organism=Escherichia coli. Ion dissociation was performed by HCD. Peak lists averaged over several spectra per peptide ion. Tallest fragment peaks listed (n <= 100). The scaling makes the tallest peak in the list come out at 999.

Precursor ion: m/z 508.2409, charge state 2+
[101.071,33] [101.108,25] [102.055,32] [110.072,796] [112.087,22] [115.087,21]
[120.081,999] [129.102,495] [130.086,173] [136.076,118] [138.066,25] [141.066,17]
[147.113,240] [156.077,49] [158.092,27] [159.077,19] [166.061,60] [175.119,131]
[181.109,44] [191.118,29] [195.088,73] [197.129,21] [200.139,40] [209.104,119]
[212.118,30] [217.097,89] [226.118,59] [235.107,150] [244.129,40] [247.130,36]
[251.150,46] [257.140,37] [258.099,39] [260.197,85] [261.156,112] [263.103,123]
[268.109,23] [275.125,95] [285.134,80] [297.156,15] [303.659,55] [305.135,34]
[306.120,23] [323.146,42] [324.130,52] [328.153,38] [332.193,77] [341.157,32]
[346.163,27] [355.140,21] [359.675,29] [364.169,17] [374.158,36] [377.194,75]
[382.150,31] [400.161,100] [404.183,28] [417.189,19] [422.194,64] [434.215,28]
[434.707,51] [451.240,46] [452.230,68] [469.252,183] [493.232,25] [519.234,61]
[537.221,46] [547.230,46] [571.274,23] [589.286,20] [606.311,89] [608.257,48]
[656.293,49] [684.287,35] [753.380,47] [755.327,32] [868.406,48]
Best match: FDFHHANK
Probability correct: 99%
Elemental formula: C47H62N14O12; Calculated monoisotopic mass: 1014.4672 Da; Explained intensity: 76%; Bond coverage: 7 of 7; Residues the ladder does not order: none
Annotation: 101.108 is imm(K); 110.072 is imm(H); 120.081 is imm(F); 129.102 is y1-H2O; 130.086 is y1-NH3; 147.113 is y1; 181.109 is int(HA-CO); 209.104 is int(HA); 235.107 is a2; 244.129 is y2-NH3; 247.130 is int(HH-CO); 257.140 is int(FH-CO); 261.156 is y2; 263.103 is b2; 275.125 is int(HH); 285.134 is int(FH); 303.659 is y5++; 323.146 is int(HAN); 332.193 is y3; 346.163 is int(HHA); 377.194 is y6++; 400.161 is int(DFH); 422.194 is int(FHH); 434.707 is y7++; 451.240 is y4-H2O; 452.230 is y4-NH3; 469.252 is y4; 493.232 is int(FHHA); 519.234 is a4; 537.221 is int(DFHH); 547.230 is b4; 589.286 is y5-NH3; 606.311 is y5; 656.293 is a5; 684.287 is b5; 753.380 is y6; 755.327 is b6; 868.406 is y7